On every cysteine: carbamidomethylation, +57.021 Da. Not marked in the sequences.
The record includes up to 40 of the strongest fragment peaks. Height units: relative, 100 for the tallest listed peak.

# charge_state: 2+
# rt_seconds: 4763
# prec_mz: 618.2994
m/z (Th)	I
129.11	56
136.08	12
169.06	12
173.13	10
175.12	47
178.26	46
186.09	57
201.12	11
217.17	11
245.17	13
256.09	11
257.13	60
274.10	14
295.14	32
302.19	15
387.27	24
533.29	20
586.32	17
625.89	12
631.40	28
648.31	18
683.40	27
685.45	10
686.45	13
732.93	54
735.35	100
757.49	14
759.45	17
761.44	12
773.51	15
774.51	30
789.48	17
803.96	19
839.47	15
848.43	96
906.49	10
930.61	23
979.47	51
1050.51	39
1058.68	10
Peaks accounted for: 175.12 = y1, 533.29 = y4, 648.31 = y5, 735.35 = y6, 848.43 = y7, 979.47 = y8, 1050.51 = y9, 186.09 = b2, 257.13 = b3, 169.06 = b2-NH3, 173.13 = internal-LS-CO, 201.12 = internal-LS
Rank 1: ANAMLSDQVMR - high
PTMs: none | Chemical formula: C49H86N16O17S2 | Theoretical neutral mass: 1234.5798 Da | Precursor mass error: +3.6 ppm | Observed mass: 1234.584 Da | Residues the ladder does not order: A1-N2, Q8-M10

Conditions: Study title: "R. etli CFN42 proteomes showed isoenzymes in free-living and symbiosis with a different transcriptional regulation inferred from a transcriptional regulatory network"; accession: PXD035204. Source species: Rhizobium etli CFN 42. Sample conditions: strain: CFN42; material: bacteroids from root nodules; setting: symbiosis with Phaseolus vulgaris; time: 18 days post-inoculation. Peptides were generated by digestion with trypsin. Acquired on LTQ with HCD.